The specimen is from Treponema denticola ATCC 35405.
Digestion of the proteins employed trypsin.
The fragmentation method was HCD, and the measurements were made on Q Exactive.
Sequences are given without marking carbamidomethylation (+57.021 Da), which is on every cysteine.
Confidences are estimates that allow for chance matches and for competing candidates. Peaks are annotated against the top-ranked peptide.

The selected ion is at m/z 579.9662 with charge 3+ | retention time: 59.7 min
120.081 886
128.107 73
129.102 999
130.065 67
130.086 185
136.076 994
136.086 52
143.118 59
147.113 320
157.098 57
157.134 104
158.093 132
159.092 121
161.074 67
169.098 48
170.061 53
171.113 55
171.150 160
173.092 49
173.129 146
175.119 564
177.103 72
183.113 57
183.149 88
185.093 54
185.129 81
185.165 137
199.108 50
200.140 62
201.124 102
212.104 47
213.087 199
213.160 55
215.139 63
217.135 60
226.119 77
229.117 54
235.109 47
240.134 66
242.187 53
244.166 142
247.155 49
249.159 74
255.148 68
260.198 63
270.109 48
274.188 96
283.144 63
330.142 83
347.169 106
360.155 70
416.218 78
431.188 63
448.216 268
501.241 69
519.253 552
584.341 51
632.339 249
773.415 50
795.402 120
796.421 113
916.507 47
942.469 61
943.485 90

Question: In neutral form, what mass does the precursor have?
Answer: Computed: 1736.877 Da. Method: (m/z − 1.00728) × 3.

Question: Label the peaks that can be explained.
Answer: 175.119: y1, 347.169: y3, 448.216: y4, 519.253: y5, 632.339: y6, 795.402: y7, 942.469: y8, 242.187: b2, 584.341: b5, 796.421: b7, 943.485: b8, 158.093: y1-NH3, 330.142: y3-NH3, 431.188: y4-NH3, 501.241: y5-H2O, 157.134: LA-CO internal, 173.092: AT internal, 185.093: PD-CO internal, 185.129: LA internal, 201.124: EV-CO internal, 212.104: NP internal, 213.087: PD internal, 229.117: EV internal, 360.155: PDF internal, 120.081: Imm-F, 136.076: Imm-Y

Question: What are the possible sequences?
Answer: LKEVNPDFYLATGDR - confident

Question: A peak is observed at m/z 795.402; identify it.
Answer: That's y7 at m/z 795.402, in other words the last 7 residues (YLATGDR), charge 1+.

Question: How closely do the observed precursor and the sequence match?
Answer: Calculation gives m/z 579.9651, hence an error of +2.0 ppm.